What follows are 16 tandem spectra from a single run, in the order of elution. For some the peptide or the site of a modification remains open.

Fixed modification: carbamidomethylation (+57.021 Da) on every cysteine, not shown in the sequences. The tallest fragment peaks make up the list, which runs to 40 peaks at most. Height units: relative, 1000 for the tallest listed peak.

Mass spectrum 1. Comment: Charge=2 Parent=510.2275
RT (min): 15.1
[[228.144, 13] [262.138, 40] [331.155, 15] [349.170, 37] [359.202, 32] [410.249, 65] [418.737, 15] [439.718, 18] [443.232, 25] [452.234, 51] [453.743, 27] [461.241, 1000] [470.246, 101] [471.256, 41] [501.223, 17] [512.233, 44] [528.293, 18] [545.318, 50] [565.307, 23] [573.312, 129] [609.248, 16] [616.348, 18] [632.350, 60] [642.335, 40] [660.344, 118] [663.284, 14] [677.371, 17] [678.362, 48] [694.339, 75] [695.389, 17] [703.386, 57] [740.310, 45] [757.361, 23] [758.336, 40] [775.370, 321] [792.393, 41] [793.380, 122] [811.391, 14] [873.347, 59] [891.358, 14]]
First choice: ARLS[Phospho]YSDK, probability 99%
What each peak is: [(262.138, "y2"), (349.170, "y3"), (512.233, "y4"), (228.144, "b2"), (873.347, "b7"), (331.155, "y3-18"), (694.339, "y6-98"), (410.249, "b4-98"), (573.312, "b5-98"), (660.344, "b6-98"), (740.310, "b6-18"), (775.370, "b7-98"), (461.241, "precursor-98^2+"), (501.223, "precursor-18^2+")]

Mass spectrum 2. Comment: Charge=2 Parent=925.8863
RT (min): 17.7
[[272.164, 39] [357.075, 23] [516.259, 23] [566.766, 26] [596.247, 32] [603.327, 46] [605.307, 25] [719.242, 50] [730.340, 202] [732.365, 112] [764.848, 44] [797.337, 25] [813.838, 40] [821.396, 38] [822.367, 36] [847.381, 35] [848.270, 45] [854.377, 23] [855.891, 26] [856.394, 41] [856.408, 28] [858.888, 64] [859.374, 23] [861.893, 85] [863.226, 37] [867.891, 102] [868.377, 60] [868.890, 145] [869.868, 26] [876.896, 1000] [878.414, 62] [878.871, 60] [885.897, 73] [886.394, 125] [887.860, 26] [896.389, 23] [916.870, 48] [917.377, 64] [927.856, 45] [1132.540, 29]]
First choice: HSS[Phospho]PTEERDEPAYPR, probability 98%
What each peak is: [(603.327, "y5"), (732.365, "y6"), (847.381, "y7"), (1132.540, "y9"), (566.766, "y9^2+"), (730.340, "y12^2+"), (813.838, "y13^2+"), (719.242, "b6"), (848.270, "b7"), (764.848, "y13-98^2+"), (876.896, "precursor-98^2+"), (916.870, "precursor-18^2+"), (917.377, "precursor-17^2+")]

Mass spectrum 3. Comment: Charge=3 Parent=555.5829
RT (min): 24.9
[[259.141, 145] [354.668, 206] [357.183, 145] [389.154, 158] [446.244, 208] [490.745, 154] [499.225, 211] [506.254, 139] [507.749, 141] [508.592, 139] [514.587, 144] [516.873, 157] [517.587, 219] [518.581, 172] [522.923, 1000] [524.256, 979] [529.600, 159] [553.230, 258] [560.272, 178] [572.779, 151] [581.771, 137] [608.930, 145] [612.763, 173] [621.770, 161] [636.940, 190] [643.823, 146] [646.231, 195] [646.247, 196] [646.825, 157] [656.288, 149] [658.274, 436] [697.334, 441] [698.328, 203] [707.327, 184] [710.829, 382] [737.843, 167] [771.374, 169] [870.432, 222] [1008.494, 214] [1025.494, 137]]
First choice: S[Phospho]ESRTDLVHHFEK, probability 65%; alternatively SES[Phospho]RTDLVHHFEK, probability 20%; alternatively SESRT[Phospho]DLVHHFEK, probability 15%
Too few site-determining ions to place the modification firmly.
What each peak is under the best match: [(560.272, "y4"), (697.334, "y5"), (553.230, "b9^2+"), (621.770, "b10^2+"), (446.244, "y7-18^2+"), (658.274, "b6-98"), (771.374, "b7-98"), (870.432, "b8-98"), (572.779, "b10-98^2+"), (612.763, "b10-18^2+"), (710.829, "b12-98^2+"), (522.923, "precursor-98^3+")]

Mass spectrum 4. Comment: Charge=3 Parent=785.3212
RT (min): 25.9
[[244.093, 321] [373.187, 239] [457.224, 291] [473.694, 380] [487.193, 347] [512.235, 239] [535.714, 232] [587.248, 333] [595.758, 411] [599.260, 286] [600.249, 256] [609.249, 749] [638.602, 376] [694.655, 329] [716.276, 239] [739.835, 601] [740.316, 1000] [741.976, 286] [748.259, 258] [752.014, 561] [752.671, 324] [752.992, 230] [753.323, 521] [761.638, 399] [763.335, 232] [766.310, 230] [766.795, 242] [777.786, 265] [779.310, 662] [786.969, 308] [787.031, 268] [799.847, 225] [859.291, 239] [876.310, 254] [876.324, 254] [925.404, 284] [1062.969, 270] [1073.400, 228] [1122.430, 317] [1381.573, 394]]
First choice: AHS[Phospho]EKDQPPFGDSDDSVEADK, probability 90%
What each peak is: [(763.335, "y7"), (1381.573, "y13"), (925.404, "y17^2+"), (761.638, "y20^3+"), (748.259, "b6"), (876.324, "b7"), (487.193, "b8^2+"), (535.714, "b9^2+"), (609.249, "b10^2+"), (859.291, "b7-17"), (600.249, "b10-18^2+"), (752.671, "precursor-98^3+"), (779.310, "precursor-18^3+")]

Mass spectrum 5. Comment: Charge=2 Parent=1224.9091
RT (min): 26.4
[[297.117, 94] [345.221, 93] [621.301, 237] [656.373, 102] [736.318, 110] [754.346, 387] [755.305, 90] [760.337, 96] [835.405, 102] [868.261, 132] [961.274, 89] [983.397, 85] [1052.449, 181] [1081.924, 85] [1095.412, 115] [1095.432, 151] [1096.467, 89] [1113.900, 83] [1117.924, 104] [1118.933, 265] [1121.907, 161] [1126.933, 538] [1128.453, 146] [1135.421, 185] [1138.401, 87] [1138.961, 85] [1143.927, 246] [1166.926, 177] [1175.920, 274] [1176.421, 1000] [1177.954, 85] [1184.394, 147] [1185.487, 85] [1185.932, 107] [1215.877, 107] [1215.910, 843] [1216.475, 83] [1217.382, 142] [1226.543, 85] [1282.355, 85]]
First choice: EEGRCSSS[Phospho]DDDT[Phospho]DVDM[Oxidation]EGLR, probability 15%; alternatively EEGRCS[Phospho]S[Phospho]SDDDTDVDM[Oxidation]EGLR, probability 15%; alternatively EEGRCS[Phospho]SSDDDT[Phospho]DVDM[Oxidation]EGLR, probability 10%; alternatively EEGRCSS[Phospho]SDDDT[Phospho]DVDM[Oxidation]EGLR, probability 10%; alternatively another sequence or form, probability 50%
Too few site-determining ions to place the modification firmly.
What each peak is under the best match: [(345.221, "y3"), (621.301, "y5"), (736.318, "y6"), (835.405, "y7"), (1175.920, "precursor-98^2+"), (1215.910, "precursor-18^2+")]

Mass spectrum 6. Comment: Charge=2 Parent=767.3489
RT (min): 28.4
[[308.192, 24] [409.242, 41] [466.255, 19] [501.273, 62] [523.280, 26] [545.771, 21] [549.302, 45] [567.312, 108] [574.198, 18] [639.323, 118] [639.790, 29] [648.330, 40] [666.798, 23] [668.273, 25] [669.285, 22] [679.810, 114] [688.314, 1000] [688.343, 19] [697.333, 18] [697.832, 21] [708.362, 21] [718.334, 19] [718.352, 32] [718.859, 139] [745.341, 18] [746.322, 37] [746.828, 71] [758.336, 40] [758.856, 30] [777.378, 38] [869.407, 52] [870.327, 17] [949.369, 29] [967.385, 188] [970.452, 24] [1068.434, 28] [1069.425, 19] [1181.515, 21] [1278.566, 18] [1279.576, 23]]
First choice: GTPPLTPSDS[Phospho]PQTR, probability 98%
What each peak is: [(501.273, "y4"), (668.273, "y5"), (870.327, "y7"), (967.385, "y8"), (1068.434, "y9"), (1181.515, "y10"), (1278.566, "y11"), (639.790, "y11^2+"), (688.314, "y12^2+"), (567.312, "b6"), (869.407, "y8-98"), (949.369, "y8-18"), (970.452, "y9-98"), (639.323, "y12-98^2+"), (549.302, "b6-18"), (758.336, "precursor-18^2+"), (409.242, "internal-TPPL"), (1279.576, "y11 isotope")]

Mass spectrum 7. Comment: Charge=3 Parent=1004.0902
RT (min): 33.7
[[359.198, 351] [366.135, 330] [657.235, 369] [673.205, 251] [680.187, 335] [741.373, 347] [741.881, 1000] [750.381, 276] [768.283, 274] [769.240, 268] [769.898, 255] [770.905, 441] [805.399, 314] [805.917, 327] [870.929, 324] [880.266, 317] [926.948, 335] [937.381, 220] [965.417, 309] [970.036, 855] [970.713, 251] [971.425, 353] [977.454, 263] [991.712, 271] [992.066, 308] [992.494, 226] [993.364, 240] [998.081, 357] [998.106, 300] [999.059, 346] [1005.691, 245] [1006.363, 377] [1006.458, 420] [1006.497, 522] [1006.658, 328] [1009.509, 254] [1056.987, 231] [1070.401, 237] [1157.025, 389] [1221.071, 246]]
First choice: EGS[Phospho]ESQAEEMNEAGPPLEANTETRPEK, probability 75%; alternatively EGSES[Phospho]QAEEMNEAGPPLEANTETRPEK, probability 15%
Too few site-determining ions to place the modification firmly.
What each peak is under the best match: [(741.373, "y13^2+"), (769.898, "y14^2+"), (805.399, "y15^2+"), (926.948, "y17^2+"), (992.494, "y18^2+"), (1056.987, "y19^2+"), (1157.025, "y21^2+"), (1221.071, "y22^2+"), (769.240, "b7"), (680.187, "b6-18"), (880.266, "b8-18"), (971.425, "precursor-98^3+"), (998.081, "precursor-18^3+")]

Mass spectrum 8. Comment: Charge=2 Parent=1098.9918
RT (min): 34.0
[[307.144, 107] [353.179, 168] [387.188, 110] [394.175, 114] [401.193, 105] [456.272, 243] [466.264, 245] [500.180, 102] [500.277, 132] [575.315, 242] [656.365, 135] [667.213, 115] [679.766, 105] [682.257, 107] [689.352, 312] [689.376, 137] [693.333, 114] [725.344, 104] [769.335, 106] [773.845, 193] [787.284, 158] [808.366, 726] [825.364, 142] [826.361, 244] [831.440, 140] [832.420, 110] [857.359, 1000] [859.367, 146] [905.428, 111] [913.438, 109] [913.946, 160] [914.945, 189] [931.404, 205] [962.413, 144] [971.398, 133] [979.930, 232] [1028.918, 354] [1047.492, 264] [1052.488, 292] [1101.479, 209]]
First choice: VSSPLPS[Phospho]PSAM[Oxidation]TDAANSQAAAK, probability 80%; alternatively VSSPLPSPS[Phospho]AM[Oxidation]TDAANSQAAAK, probability 10%
Too few site-determining ions to place the modification firmly.
What each peak is under the best match: [(575.315, "y6"), (689.352, "y7"), (831.440, "y9"), (1047.492, "y11"), (725.344, "y15^2+"), (857.359, "y17^2+"), (962.413, "y19^2+"), (693.333, "y15-64^2+"), (808.366, "y17-98^2+"), (825.364, "y17-64^2+"), (913.438, "y19-98^2+"), (353.179, "b4-18"), (466.264, "b5-18"), (1052.488, "b11-98"), (667.213, "internal-PS[Phospho]PSAM[Oxidation]"), (913.946, "y19-98^2+ isotope")]

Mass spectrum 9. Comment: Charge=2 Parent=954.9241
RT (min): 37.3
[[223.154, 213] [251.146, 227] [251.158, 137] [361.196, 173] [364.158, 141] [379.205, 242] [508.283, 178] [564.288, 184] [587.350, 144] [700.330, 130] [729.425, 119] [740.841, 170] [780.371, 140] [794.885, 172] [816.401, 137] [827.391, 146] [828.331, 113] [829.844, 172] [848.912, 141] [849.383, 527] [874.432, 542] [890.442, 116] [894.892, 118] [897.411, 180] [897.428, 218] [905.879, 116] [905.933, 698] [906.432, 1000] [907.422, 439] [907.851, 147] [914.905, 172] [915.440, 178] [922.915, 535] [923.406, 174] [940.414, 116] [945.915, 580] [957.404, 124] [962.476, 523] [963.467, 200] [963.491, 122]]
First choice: HLQQGSES[Phospho]PMM[Oxidation]IGELR, probability 55%; alternatively HLQQGSES[Phospho]PM[Oxidation]MIGELR, probability 30%
Too few site-determining ions to place the modification firmly.
What each peak is under the best match: [(587.350, "y5"), (962.476, "y8"), (829.844, "y14^2+"), (251.146, "b2"), (379.205, "b3"), (564.288, "b5"), (780.371, "b7"), (361.196, "b3-18"), (849.383, "b8-98"), (223.154, "a2"), (905.933, "precursor-98^2+"), (922.915, "precursor-64^2+"), (945.915, "precursor-18^2+"), (906.432, "precursor-98^2+ isotope")]

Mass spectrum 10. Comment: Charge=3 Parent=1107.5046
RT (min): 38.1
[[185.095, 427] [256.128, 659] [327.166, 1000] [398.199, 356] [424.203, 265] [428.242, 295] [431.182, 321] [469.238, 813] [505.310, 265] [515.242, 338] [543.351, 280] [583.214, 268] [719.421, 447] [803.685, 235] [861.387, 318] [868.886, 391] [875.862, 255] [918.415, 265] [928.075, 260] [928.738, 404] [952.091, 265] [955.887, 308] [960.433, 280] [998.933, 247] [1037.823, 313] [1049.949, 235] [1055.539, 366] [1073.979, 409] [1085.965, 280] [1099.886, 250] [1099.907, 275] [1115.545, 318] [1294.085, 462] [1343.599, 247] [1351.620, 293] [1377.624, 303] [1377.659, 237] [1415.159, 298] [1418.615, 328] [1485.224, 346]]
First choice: [Acetyl]-AAAAAAAPSGGGGGGEEERLEEKS[Phospho]EDQDLQGLK, probability 40%; alternatively [Acetyl]-AAAAAAAPS[Phospho]GGGGGGEEERLEEKSEDQDLQGLK, probability 20%; alternatively another sequence or form, probability 40%
Too few site-determining ions to place the modification firmly.
What each peak is under the best match: [(185.095, "b2"), (256.128, "b3"), (327.166, "b4"), (398.199, "b5"), (469.238, "b6"), (1377.659, "y27-98^2+")]

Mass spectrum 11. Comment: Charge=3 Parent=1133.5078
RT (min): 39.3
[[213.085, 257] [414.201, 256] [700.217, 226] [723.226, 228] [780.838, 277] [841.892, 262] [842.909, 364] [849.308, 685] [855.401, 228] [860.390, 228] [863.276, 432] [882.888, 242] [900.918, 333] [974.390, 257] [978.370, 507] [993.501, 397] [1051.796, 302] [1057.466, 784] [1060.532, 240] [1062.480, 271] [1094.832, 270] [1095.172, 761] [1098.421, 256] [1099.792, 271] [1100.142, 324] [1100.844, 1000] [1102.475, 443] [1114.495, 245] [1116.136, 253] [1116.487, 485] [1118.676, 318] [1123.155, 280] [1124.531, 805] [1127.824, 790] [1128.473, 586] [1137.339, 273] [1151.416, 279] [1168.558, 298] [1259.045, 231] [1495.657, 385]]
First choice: TQHSS[Phospho]LDQSSPPQSGVSTSYNHPVLGMYDAK, probability 20%; alternatively TQHS[Phospho]SLDQSSPPQSGVSTSYNHPVLGMYDAK, probability 20%; alternatively T[Phospho]QHSSLDQSSPPQSGVSTSYNHPVLGMYDAK, probability 15%; alternatively another sequence or form, probability 45%
Too few site-determining ions to place the modification firmly.
What each peak is under the best match: [(993.501, "y9"), (841.892, "y15^2+"), (1124.531, "y21^2+"), (849.308, "b7"), (213.085, "b2-17"), (1100.844, "precursor-98^3+"), (1127.824, "precursor-17^3+")]

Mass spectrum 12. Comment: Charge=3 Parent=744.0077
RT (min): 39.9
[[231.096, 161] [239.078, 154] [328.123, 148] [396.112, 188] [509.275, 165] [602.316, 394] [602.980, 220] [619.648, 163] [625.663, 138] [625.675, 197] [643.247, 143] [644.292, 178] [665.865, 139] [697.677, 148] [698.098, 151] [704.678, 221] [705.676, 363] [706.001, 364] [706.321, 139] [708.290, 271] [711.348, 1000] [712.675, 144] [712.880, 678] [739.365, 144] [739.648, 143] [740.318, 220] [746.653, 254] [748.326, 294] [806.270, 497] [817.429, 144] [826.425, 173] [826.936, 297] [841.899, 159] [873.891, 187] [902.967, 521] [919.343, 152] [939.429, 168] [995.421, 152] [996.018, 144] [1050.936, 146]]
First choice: GGSGS[Phospho]PGPEPPGRPDGPSLLYR, probability 50%; alternatively GGS[Phospho]GSPGPEPPGRPDGPSLLYR, probability 10%; alternatively another sequence or form, probability 40%
Too few site-determining ions to place the modification firmly.
What each peak is under the best match: [(509.275, "y9^2+"), (712.880, "y13^2+"), (902.967, "y17^2+"), (706.001, "y20^3+"), (806.270, "b9"), (817.429, "y15-17^2+"), (328.123, "b5-98"), (708.290, "b9-98"), (711.348, "precursor-98^3+")]

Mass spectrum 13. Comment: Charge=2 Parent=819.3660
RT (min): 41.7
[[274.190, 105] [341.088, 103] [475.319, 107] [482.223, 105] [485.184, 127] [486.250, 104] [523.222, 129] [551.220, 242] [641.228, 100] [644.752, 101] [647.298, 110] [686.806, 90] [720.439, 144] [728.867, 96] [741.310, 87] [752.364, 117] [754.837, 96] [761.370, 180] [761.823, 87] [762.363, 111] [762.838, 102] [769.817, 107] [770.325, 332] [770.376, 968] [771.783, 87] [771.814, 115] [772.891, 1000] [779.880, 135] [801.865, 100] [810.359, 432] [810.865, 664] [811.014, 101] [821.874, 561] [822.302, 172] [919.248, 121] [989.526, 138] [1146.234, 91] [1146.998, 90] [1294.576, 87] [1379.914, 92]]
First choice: ESQS[Phospho]HPGDFVLSVR, probability 90%
What each peak is: [(274.190, "y2"), (720.439, "y6"), (989.526, "y9"), (647.298, "y11^2+"), (754.837, "y13^2+"), (551.220, "b5-98"), (770.376, "precursor-98^2+"), (810.359, "precursor-18^2+"), (810.865, "precursor-17^2+")]

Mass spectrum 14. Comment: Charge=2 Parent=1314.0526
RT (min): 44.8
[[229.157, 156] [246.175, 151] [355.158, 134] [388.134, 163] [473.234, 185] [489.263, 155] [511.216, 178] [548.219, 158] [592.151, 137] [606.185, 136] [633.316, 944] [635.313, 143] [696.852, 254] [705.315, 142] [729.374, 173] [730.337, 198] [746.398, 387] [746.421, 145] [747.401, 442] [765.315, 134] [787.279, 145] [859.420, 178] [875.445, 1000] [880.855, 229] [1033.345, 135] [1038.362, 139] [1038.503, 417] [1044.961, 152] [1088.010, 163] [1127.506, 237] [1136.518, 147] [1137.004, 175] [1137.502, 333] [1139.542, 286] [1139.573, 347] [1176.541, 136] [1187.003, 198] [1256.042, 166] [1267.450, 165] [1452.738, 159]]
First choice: QEPS[Phospho]SQGSQS[Phospho]ALQTYELGSENVK, probability 25%; alternatively QEPSS[Phospho]QGSQS[Phospho]ALQTYELGSENVK, probability 25%; alternatively QEPSSQGS[Phospho]QS[Phospho]ALQTYELGSENVK, probability 15%; alternatively QEPSS[Phospho]QGS[Phospho]QSALQTYELGSENVK, probability 10%; alternatively another sequence or form, probability 25%
Too few site-determining ions to place the modification firmly.
What each peak is under the best match: [(489.263, "y4"), (633.316, "y6"), (746.398, "y7"), (875.445, "y8"), (1038.503, "y9"), (1139.542, "y10"), (355.158, "b3"), (729.374, "y7-17"), (1044.961, "y19-17^2+"), (511.216, "b5-98")]

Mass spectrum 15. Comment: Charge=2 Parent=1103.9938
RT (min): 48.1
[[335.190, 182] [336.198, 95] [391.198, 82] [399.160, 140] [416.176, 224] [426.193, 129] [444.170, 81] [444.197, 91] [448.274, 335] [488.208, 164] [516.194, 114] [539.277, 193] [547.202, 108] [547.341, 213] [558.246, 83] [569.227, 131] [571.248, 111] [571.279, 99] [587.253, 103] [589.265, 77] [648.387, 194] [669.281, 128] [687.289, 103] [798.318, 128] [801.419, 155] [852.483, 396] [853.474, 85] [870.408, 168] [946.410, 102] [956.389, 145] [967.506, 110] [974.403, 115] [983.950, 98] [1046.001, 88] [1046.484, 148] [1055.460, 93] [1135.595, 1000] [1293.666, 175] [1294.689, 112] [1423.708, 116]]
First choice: AASADST[Phospho]TEGTPADGFTVLSTK, probability 40%; alternatively AASADS[Phospho]TTEGTPADGFTVLSTK, probability 25%; alternatively AASADSTT[Phospho]EGTPADGFTVLSTK, probability 25%
Too few site-determining ions to place the modification firmly.
What each peak is under the best match: [(335.190, "y3"), (448.274, "y4"), (547.341, "y5"), (648.387, "y6"), (852.483, "y8"), (967.506, "y9"), (1135.595, "y11"), (1293.666, "y13"), (416.176, "b5"), (983.950, "y20-98^2+"), (687.289, "b8-98"), (974.403, "b11-98"), (488.208, "internal-PADGF")]

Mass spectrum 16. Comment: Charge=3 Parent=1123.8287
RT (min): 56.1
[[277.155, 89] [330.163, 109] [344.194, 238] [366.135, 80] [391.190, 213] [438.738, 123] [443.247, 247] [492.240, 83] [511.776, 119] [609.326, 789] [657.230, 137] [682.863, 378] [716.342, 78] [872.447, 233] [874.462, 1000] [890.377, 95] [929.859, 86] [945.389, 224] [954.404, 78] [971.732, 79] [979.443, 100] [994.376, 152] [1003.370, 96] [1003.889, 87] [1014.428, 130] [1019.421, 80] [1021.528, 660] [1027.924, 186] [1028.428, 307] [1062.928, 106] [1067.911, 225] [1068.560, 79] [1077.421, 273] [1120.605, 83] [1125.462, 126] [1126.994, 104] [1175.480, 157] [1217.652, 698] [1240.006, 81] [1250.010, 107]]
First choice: SELISEGRPVETDS[Phospho]ES[Phospho]EFPVFPTALTSER, probability 35%; alternatively SELISEGRPVET[Phospho]DS[Phospho]ESEFPVFPTALTSER, probability 30%; alternatively SELISEGRPVET[Phospho]DSES[Phospho]EFPVFPTALTSER, probability 20%
Too few site-determining ions to place the modification firmly.
What each peak is under the best match: [(391.190, "y3"), (492.240, "y4"), (874.462, "y8"), (1021.528, "y9"), (1120.605, "y10"), (1217.652, "y11"), (609.326, "y11^2+"), (682.863, "y12^2+"), (330.163, "b3"), (443.247, "b4"), (716.342, "b7"), (872.447, "b8"), (1068.560, "b10"), (1003.370, "b17^2+"), (1125.462, "b19^2+"), (929.859, "b16-18^2+"), (954.404, "b17-98^2+"), (994.376, "b17-18^2+"), (1027.924, "b18-98^2+"), (1067.911, "b18-18^2+"), (1240.006, "b21-17^2+"), (344.194, "internal-FPV"), (1028.428, "b18-98^2+ isotope")]

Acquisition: Organism: Homo sapiens. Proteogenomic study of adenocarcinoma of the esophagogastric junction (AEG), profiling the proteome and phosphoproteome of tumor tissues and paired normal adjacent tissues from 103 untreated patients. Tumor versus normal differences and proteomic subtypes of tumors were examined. The proteins had been digested by trypsin. Which instrument? autoflex.